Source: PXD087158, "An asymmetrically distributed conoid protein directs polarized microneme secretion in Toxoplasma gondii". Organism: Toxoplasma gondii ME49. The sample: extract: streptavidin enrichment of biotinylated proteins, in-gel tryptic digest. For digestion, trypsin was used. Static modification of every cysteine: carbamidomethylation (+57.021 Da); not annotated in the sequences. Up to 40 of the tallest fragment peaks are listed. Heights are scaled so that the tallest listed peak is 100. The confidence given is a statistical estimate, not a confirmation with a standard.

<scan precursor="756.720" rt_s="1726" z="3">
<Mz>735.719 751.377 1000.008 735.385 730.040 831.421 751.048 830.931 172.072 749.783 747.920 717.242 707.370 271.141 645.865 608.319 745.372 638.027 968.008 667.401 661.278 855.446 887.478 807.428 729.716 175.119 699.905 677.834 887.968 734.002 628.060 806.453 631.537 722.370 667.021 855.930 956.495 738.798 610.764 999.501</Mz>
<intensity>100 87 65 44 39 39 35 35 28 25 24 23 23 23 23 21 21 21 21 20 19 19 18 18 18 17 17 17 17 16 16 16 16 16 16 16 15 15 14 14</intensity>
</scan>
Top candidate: NGVSHLVVQNDQEGM[Oxidation]KEVLR
Conf.: 90%
Elemental formula: C94H158N30O33S
Matched intensity: 44%
Protein's organism: Toxoplasma gondii
Neutral mass: 2267.138 Da
Residues the ladder does not order: N1-G2, S4-H5, Q9-L19
Marked peaks:
b2: 172.072
y1: 175.119
b3: 271.141
b6: 608.319
b7: 707.370
precursor-CH4SO³⁺: 735.385
precursor-CH4SO³⁺ M+1: 735.719
precursor-NH3³⁺: 751.048
precursor-NH3³⁺ M+1: 751.377
b8: 806.453
y14²⁺: 830.931
y15²⁺: 887.478
y17²⁺: 999.501